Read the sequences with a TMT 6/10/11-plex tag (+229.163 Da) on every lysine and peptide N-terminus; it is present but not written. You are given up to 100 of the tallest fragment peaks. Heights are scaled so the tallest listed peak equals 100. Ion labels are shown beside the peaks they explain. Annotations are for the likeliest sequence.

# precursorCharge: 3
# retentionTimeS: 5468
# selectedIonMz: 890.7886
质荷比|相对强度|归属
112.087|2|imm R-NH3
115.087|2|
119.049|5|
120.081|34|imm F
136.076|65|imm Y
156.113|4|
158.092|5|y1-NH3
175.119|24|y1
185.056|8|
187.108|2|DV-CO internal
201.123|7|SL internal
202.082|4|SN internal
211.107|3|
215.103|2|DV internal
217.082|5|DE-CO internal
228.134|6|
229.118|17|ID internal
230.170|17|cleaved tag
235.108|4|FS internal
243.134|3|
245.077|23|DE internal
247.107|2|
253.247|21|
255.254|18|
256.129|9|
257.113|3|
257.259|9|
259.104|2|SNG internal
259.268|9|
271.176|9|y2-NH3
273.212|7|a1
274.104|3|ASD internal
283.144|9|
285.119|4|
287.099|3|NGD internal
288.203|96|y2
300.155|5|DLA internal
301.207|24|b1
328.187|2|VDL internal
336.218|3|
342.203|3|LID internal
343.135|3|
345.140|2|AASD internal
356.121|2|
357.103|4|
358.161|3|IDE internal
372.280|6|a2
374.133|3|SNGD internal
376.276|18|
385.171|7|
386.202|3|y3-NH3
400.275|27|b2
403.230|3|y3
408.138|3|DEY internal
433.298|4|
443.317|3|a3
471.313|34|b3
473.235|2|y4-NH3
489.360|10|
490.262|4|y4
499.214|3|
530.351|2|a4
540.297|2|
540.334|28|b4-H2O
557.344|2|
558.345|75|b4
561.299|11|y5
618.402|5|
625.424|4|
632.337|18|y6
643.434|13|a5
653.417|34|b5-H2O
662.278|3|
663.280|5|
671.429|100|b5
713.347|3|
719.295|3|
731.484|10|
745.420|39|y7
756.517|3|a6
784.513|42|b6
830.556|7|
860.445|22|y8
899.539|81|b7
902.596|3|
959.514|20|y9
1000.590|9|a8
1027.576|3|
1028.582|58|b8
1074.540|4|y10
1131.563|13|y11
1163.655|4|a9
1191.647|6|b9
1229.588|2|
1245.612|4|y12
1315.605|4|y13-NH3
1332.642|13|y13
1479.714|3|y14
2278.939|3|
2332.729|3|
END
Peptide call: AVASLIDEYFSNGDVDLAASDLR
Estimated confidence: confident
Next best: none in contention
Modified residues: only the fixed ones
Molecular formula: C114[13C]4H185N28[15N]O41
Calculated mass: 2669.3387 Da
Protein match: Peptide chain release factor 1 (KIW84_041984, A0A9D5AQ11)
Organism: Pisum sativum
Order not shown by the fragments: none

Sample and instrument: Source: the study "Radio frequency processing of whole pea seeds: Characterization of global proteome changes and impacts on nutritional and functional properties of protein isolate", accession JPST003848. The sample is from Lathyrus oleraceus subsp. oleraceus. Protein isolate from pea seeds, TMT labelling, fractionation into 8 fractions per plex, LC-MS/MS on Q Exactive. The sample: material: seed protein isolate. Protein cleavage by trypsin. The data come from Q Exactive.